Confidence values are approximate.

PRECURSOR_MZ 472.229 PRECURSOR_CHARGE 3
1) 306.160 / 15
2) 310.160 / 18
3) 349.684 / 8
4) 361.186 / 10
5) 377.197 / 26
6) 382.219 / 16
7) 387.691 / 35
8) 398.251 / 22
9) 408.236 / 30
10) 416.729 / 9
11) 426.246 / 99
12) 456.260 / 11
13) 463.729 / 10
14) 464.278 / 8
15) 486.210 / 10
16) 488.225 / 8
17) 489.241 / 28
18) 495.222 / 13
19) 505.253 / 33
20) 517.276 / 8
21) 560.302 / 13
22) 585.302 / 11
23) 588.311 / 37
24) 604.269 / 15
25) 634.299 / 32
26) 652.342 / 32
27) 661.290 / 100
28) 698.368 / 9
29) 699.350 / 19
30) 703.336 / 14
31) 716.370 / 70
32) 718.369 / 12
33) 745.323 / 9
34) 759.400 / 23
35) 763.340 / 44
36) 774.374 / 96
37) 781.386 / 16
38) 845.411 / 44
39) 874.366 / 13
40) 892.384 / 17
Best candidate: RAPTPEEEQAMR
Match probability: 99%
PTMs: none
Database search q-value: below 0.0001
Protein match: Bifunctional purine biosynthesis protein PurH (purH, Q1D898)
Protein positions: 395-406
Observed mass: 1413.665 Da
Peak assignments:
1) 306.160 / 15 = y2+
2) 310.160 / 18 = ?
3) 349.684 / 8 = ?
4) 361.186 / 10 = ?
5) 377.197 / 26 = y3+
6) 382.219 / 16 = ?
7) 387.691 / 35 = ?
8) 398.251 / 22 = a4+
9) 408.236 / 30 = b4-H2O+
10) 416.729 / 9 = ?
11) 426.246 / 99 = b4+
12) 456.260 / 11 = ?
13) 463.729 / 10 = ?
14) 464.278 / 8 = ?
15) 486.210 / 10 = ?
16) 488.225 / 8 = y4-NH3+
17) 489.241 / 28 = ?
18) 495.222 / 13 = y8++
19) 505.253 / 33 = y4+
20) 517.276 / 8 = ?
21) 560.302 / 13 = ?
22) 585.302 / 11 = ?
23) 588.311 / 37 = ?
24) 604.269 / 15 = ?
25) 634.299 / 32 = y5+
26) 652.342 / 32 = b6+
27) 661.290 / 100 = ?
28) 698.368 / 9 = ?
29) 699.350 / 19 = ?
30) 703.336 / 14 = ?
31) 716.370 / 70 = ?
32) 718.369 / 12 = ?
33) 745.323 / 9 = y6-H2O+
34) 759.400 / 23 = ?
35) 763.340 / 44 = y6+
36) 774.374 / 96 = ?
37) 781.386 / 16 = b7+
38) 845.411 / 44 = ?
39) 874.366 / 13 = y7-H2O+
40) 892.384 / 17 = y7+
Likely also present: VALGDQGER (2+, m/z 472.74): y3+ 361.19, y4+ 489.24, y5+ 604.27, y6+ 661.29, y7+ 774.37, y8+ 845.41

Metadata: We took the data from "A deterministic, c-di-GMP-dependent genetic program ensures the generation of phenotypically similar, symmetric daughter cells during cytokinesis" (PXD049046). organism=Myxococcus xanthus. The sample: material: cells; treatment: biotin 100 µM and cephalexin 35 µg/ml; time: 4 h; medium: 1% CTT liquid medium; extract: streptavidin enrichment of biotinylated proteins, on-bead tryptic digest. Proteins were proteolysed with trypsin. Acquisition details: instrument Orbitrap Exploris 480, fragmentation HCD.